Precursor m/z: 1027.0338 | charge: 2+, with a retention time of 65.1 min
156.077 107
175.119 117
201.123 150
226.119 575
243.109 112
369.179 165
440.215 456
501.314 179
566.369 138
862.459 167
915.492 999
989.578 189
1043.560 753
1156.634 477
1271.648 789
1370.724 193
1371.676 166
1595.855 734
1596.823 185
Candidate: ASLDAPQVDLGAPTTDVQVR (probable)
Modifications: none
Theoretical neutral mass: 2052.0487 Da
Mass error: +2.1 ppm
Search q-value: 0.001
Source protein: UBX domain-containing protein (PANT1444_LOCUS12636, A0A7S0ESP5)
Position in protein: 16-35
Neutral mass: 2052.053 Da
Order not fixed by the main ion series: A1-A5, P6-Q7, G11-A12, P13-D16, V17-V19
Ion assignments: 175.119 [y1] | 201.123 [internal SL] | 226.119 [internal PQ] | 369.179 [b4-H2O] | 440.215 [b5-H2O] | 501.314 [y4] | 915.492 [y8] | 1043.560 [y10] | 1156.634 [y11] | 1271.648 [y12] | 1370.724 [y13] | 1595.855 [y15]

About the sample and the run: Taxonomy: Phaeocystis antarctica. Proteolysis was carried out with trypsin. Which instrument? Q Exactive.